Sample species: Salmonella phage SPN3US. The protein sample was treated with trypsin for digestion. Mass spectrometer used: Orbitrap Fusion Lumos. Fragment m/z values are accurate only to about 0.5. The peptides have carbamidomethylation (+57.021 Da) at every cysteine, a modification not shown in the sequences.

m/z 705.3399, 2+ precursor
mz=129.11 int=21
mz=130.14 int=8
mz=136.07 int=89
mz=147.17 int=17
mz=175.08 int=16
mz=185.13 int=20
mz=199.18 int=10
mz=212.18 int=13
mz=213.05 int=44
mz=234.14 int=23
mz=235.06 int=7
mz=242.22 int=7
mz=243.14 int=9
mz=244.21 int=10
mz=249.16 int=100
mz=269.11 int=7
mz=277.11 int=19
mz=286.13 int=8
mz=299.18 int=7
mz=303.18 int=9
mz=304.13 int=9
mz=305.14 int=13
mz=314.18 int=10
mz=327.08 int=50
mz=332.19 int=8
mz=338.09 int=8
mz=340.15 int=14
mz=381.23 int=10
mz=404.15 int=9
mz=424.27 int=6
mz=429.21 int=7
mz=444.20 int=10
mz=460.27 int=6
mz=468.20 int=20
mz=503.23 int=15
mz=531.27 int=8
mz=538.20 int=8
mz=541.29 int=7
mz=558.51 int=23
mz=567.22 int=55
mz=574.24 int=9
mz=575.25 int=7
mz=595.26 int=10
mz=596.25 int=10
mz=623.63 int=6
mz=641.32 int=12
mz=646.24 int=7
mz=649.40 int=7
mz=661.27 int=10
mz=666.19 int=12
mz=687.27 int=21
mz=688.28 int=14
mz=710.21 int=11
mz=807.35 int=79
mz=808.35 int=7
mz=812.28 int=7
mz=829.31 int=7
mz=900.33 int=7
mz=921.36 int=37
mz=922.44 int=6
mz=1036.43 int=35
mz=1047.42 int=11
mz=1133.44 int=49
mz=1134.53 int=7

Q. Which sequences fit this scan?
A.
* YLPDNPNQYASK - 0.99

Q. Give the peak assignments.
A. [(129.11, "y(1)-H2O"), (147.17, "y(1)"), (234.14, "y(2)"), (249.16, "a(2)"), (277.11, "b(2)"), (305.14, "y(3)"), (404.15, "y(7) 2+"), (468.20, "y(4)"), (567.22, "y(10) 2+"), (596.25, "y(5)"), (710.21, "y(6)"), (807.35, "y(7)"), (808.35, "y(7) isotope"), (921.36, "y(8)"), (922.44, "y(8) isotope"), (1036.43, "y(9)"), (1133.44, "y(10)"), (1134.53, "y(10) isotope")]

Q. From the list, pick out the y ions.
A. y1, y2, y3, y4, y5, y6, y7, y8, y9 and y10.

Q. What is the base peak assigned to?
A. Identity of m/z 249.16: a(2) - the first 2 residues (YL), charge 1+, minus CO.

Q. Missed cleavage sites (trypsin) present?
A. Missed cleavages: none.